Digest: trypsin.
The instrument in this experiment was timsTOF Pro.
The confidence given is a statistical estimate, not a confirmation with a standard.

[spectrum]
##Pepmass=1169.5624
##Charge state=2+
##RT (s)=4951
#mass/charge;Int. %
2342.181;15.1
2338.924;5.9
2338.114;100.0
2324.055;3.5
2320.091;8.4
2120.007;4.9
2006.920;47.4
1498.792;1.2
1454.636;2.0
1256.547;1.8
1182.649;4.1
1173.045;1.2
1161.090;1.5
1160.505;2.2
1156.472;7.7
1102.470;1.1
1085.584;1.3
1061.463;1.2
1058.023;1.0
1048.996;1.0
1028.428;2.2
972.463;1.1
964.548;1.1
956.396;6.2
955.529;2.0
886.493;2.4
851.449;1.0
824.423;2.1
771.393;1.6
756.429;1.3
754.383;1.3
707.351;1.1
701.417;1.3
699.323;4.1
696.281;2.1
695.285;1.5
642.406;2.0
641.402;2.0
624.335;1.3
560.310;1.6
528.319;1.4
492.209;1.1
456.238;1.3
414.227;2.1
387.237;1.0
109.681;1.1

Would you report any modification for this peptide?
Yes, it is modified: carbamidomethylation on C17 and carbamidomethylation on C20.

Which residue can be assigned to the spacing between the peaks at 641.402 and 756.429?
gap=115.027; residue=aspartate (D); residue mass=115.027

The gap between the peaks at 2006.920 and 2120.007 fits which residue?
The gap is 113.087, which matches leucine or isoleucine (L/I), residue mass 113.084.

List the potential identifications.
AFIPVLDQAQVEAGGFC(+57.02)EVC(+57.02)K
Assignment confidence: 0.99

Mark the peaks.
| m/z | ion |
|---|---|
| 528.319 | b5 |
| 624.335 | PVLDQA internal |
| 641.402 | b6 |
| 695.285 | y5 |
| 756.429 | b7 |
| 955.529 | b9 |
| 956.396 | y8 |
| 1156.472 | y10 |
| 1182.649 | b11 |
| 1454.636 | y13 |
| 2006.920 | y18 |
| 2120.007 | y19 |
| 2338.114 | p |

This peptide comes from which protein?
Prosaposin isoform X1 (LOC106589952, A0A1S3Q7D0, Salmo salar), residues 406 to 426 (shared; other genes: 3).

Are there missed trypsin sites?
Count: 0.

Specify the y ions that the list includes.
y5, y8, y10, y13, y18 and y19.